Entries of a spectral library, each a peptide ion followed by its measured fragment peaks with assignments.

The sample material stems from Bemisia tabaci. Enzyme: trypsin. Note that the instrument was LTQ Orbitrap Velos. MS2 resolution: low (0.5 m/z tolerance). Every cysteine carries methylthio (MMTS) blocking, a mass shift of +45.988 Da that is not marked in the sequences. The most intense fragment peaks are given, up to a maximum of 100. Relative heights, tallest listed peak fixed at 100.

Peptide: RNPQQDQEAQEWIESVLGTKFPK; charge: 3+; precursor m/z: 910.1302
m=391.5;h=21
m=534.3;h=11 = b9++
m=620.4;h=13 = y5
m=624.3;h=22 = b5
m=662.9;h=37 = b11++
m=677.4;h=59 = y6
m=678.4;h=19 = y6 isotope
m=697.2;h=12
m=698.3;h=17
m=702.8;h=12
m=703.7;h=11
m=733.5;h=12
m=739.4;h=34 = b6
m=740.4;h=23
m=742.2;h=17
m=747.1;h=13
m=755.7;h=29 = b12++
m=756.4;h=26
m=768.4;h=23
m=790.4;h=69 = y7
m=791.4;h=20 = y7 isotope
m=794.5;h=15
m=804.3;h=26
m=812.4;h=20 = b13++
m=813.0;h=25
m=823.8;h=15
m=831.6;h=12 = y14++
m=834.8;h=12
m=852.7;h=11
m=858.1;h=11
m=860.3;h=21
m=862.4;h=21
m=866.7;h=12
m=867.4;h=38 = b7 or y15++
m=868.5;h=25
m=876.6;h=12
m=877.5;h=29
m=881.6;h=18
m=887.6;h=16
m=888.5;h=15
m=889.4;h=33 = y8
m=890.3;h=23 = y8 isotope
m=891.5;h=24
m=892.3;h=21
m=893.5;h=16
m=894.5;h=28
m=896.6;h=15
m=898.2;h=20
m=940.3;h=12
m=953.6;h=12
m=961.0;h=19
m=962.0;h=20
m=970.0;h=16 = b16++
m=976.6;h=100 = y9
m=977.4;h=33 = y9 isotope
m=986.6;h=15
m=987.6;h=17
m=995.3;h=20
m=996.3;h=49 = b8
m=997.3;h=25 = b8 isotope
m=998.3;h=15
m=999.5;h=15
m=1000.3;h=15
m=1001.5;h=15
m=1010.4;h=16
m=1026.6;h=29 = b17++
m=1027.6;h=12
m=1036.6;h=29
m=1042.4;h=16
m=1052.5;h=16
m=1053.6;h=17
m=1057.9;h=22
m=1067.4;h=32 = b9
m=1068.3;h=16 = b9 isotope
m=1080.0;h=15
m=1080.7;h=13
m=1087.6;h=15 = y10-H2O
m=1105.5;h=82 = y10
m=1106.5;h=51 = y10 isotope
m=1107.4;h=13
m=1123.5;h=17
m=1126.4;h=13
m=1151.1;h=18
m=1161.1;h=18
m=1169.6;h=14 = b20++
m=1186.6;h=21
m=1195.3;h=20
m=1218.5;h=30 = y11
m=1219.5;h=29
m=1229.7;h=22 = y21++
m=1233.7;h=13
m=1234.6;h=42
m=1243.1;h=81 = b21++
m=1244.0;h=60
m=1286.7;h=14 = y22++
m=1301.1;h=11
m=1324.4;h=38 = b11
m=1325.4;h=20 = b11 isotope
m=1404.6;h=15 = y12
m=1405.6;h=11 = y12 isotope
Posterior probability: 99%

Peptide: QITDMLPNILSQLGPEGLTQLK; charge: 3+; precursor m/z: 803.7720
m=443.5;h=15
m=489.4;h=11 = y4
m=513.8;h=8
m=561.4;h=9
m=570.5;h=14
m=572.2;h=9 = b5-NH3
m=589.3;h=8 = b5
m=596.4;h=8
m=635.4;h=9
m=653.3;h=10
m=659.5;h=12 = y6
m=684.3;h=10
m=685.3;h=13 = b6-NH3
m=692.4;h=19 = y13++
m=700.7;h=8
m=702.4;h=40 = b6
m=718.4;h=7
m=724.5;h=8
m=725.4;h=17
m=726.1;h=10
m=727.4;h=9
m=734.4;h=45 = b13++
m=735.0;h=24
m=749.0;h=7 = y14++
m=753.1;h=9
m=754.0;h=16
m=763.1;h=15 = b14++
m=766.5;h=16
m=767.5;h=8
m=774.4;h=12
m=779.4;h=9
m=781.9;h=9
m=786.4;h=18
m=787.4;h=8
m=788.5;h=10 = y7
m=792.0;h=38
m=793.0;h=10
m=794.6;h=27
m=795.4;h=8
m=796.6;h=9
m=823.4;h=12
m=825.5;h=8
m=828.6;h=9
m=829.5;h=8
m=832.1;h=41
m=833.0;h=16
m=845.6;h=9
m=846.5;h=8
m=854.6;h=37 = y16++
m=872.5;h=15
m=885.5;h=60 = y8
m=886.5;h=25 = y8 isotope
m=888.8;h=10
m=890.6;h=14
m=896.0;h=28
m=897.1;h=10
m=910.9;h=11
m=913.4;h=10 = b8
m=924.3;h=8
m=928.9;h=35
m=931.8;h=13
m=932.6;h=12
m=933.8;h=26
m=934.5;h=7
m=939.1;h=9
m=942.4;h=100 = y9
m=943.5;h=41 = y9 isotope
m=957.2;h=17
m=957.9;h=26
m=961.2;h=15 = b18++
m=966.1;h=12
m=967.0;h=10
m=989.2;h=8
m=990.1;h=18
m=997.1;h=19
m=1004.4;h=53
m=1005.4;h=22
m=1009.3;h=8
m=1010.3;h=8
m=1011.6;h=21 = b19++
m=1017.4;h=9
m=1025.4;h=10
m=1026.4;h=18 = b9
m=1027.5;h=16
m=1033.3;h=19
m=1036.6;h=9
m=1037.6;h=15 = y10-H2O
m=1047.1;h=32
m=1048.1;h=21
m=1049.1;h=8
m=1055.5;h=16 = y10
m=1056.5;h=9 = y10 isotope
m=1075.8;h=13
m=1082.5;h=14
m=1103.8;h=10
m=1123.5;h=10
m=1132.2;h=38 = b21++
m=1133.0;h=12
m=1139.5;h=10 = b10
m=1354.5;h=8
Posterior probability: 99%

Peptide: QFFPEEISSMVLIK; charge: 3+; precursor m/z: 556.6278
m=260.4;h=6
m=325.5;h=3
m=337.2;h=2
m=355.8;h=2
m=356.5;h=2
m=373.6;h=6
m=374.6;h=3
m=380.8;h=7
m=387.5;h=2
m=389.7;h=19 = y7++ or b6++
m=390.7;h=3
m=391.5;h=2
m=406.3;h=5
m=414.5;h=2
m=423.3;h=4 = b3
m=424.0;h=4
m=428.0;h=5
m=432.5;h=3
m=437.4;h=16 = b7-H2O++ or y8-NH3++
m=444.4;h=3
m=446.2;h=42 = b7++ or y8++
m=446.8;h=6
m=450.6;h=2
m=457.3;h=3
m=459.1;h=2
m=467.3;h=2
m=472.3;h=14 = y4
m=473.4;h=4 = y4 isotope
m=480.9;h=16 = b8-H2O++
m=482.2;h=2
m=489.9;h=27 = b8++
m=492.1;h=3
m=499.4;h=2
m=500.6;h=2
m=501.4;h=2
m=510.3;h=2 = y9++
m=515.5;h=8
m=524.3;h=12 = b9-H2O++
m=526.5;h=3
m=528.3;h=3
m=532.9;h=4
m=538.1;h=7
m=538.9;h=37
m=540.0;h=5
m=540.7;h=2
m=542.0;h=3
m=544.7;h=100
m=546.6;h=3
m=547.7;h=3
m=580.8;h=3
m=589.9;h=7
m=596.8;h=4
m=598.9;h=2
m=603.4;h=20 = y5
m=604.4;h=4 = y5 isotope
m=605.5;h=6
m=611.8;h=2
m=623.6;h=12 = y11++
m=631.3;h=4 = b5-H2O
m=639.4;h=2
m=648.5;h=22 = b11++
m=649.3;h=8
m=650.5;h=3
m=666.7;h=2
m=668.4;h=3
m=669.6;h=3
m=670.6;h=2
m=675.0;h=2
m=676.4;h=2
m=687.7;h=3
m=688.6;h=2
m=690.4;h=39 = y6
m=691.4;h=8 = y6 isotope
m=696.1;h=6
m=697.1;h=6 = y12++
m=703.4;h=2
m=705.0;h=37 = b12++
m=741.4;h=12
m=742.5;h=4
m=752.5;h=12 = b13-H2O++
m=759.5;h=3 = y7-H2O
m=760.3;h=11 = b6-H2O
m=761.3;h=23 = b6-NH3 or b13++
m=762.0;h=15
m=777.5;h=84 = y7
m=778.3;h=92 = b6
m=779.3;h=16 = b6 isotope
m=780.5;h=3
m=786.3;h=2
m=825.8;h=2
m=854.5;h=2
m=873.2;h=2
m=874.3;h=2
m=890.6;h=7 = y8
m=891.4;h=16 = b7
m=892.4;h=4 = b7 isotope
m=896.4;h=2
m=1047.4;h=4
m=1197.5;h=3
m=1409.6;h=2
Posterior probability: 99%

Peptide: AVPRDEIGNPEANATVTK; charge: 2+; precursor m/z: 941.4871
m=347.5;h=4
m=412.3;h=5
m=424.3;h=4
m=448.4;h=9
m=519.3;h=4 = y5
m=539.3;h=12 = b5
m=540.3;h=6 = b5 isotope
m=597.4;h=4
m=611.4;h=4
m=632.7;h=4
m=633.4;h=8
m=640.3;h=4 = a6
m=659.5;h=4
m=665.4;h=7
m=668.3;h=14 = b6
m=669.4;h=5 = b6 isotope
m=674.3;h=5
m=674.9;h=8
m=682.3;h=4
m=682.9;h=7
m=701.5;h=4
m=704.4;h=15 = y7
m=709.6;h=5
m=717.7;h=12 = b14++
m=718.5;h=7
m=723.9;h=7
m=738.2;h=4
m=746.4;h=4
m=750.6;h=4
m=759.5;h=17
m=765.4;h=5
m=767.5;h=5
m=768.5;h=6
m=774.6;h=6
m=775.4;h=5
m=781.3;h=20 = b7
m=782.4;h=16
m=783.4;h=7
m=784.4;h=4
m=786.4;h=4
m=792.5;h=5
m=794.9;h=4
m=799.6;h=4
m=800.6;h=6
m=808.9;h=11
m=817.4;h=5
m=818.4;h=7
m=819.3;h=4
m=836.4;h=4
m=837.5;h=5
m=838.4;h=8 = b8
m=839.4;h=8
m=847.1;h=5
m=848.0;h=15
m=856.6;h=100 = y16++
m=857.4;h=6
m=859.6;h=6
m=874.6;h=4
m=881.3;h=4
m=883.4;h=8
m=891.7;h=15
m=892.5;h=6
m=902.0;h=4
m=907.5;h=4
m=908.3;h=5
m=913.4;h=4 = y9-NH3
m=919.6;h=12
m=922.2;h=7
m=923.6;h=25
m=924.4;h=16
m=929.5;h=4
m=930.4;h=24 = y9
m=931.4;h=13 = y9 isotope
m=932.5;h=34 = precursor-H2O++
m=933.4;h=5
m=952.3;h=52 = b9
m=953.3;h=18 = b9 isotope
m=1008.4;h=5
m=1079.3;h=4
m=1101.4;h=11 = y11
m=1102.4;h=6 = y11 isotope
m=1178.4;h=25 = b11
m=1179.4;h=18 = b11 isotope
m=1187.8;h=11
m=1214.5;h=6 = y12
m=1215.5;h=4 = y12 isotope
m=1249.4;h=19 = b12
m=1250.5;h=11 = b12 isotope
m=1343.6;h=8 = y13
m=1363.5;h=13 = b13
m=1364.5;h=9 = b13 isotope
m=1434.5;h=9 = b14
m=1435.5;h=9 = b14 isotope
m=1458.4;h=4
m=1535.6;h=11 = b15
m=1536.6;h=5 = b15 isotope
m=1606.7;h=5
m=1634.6;h=28 = b16
m=1635.6;h=16 = b16 isotope
m=1735.7;h=4 = b17
Posterior probability: 99%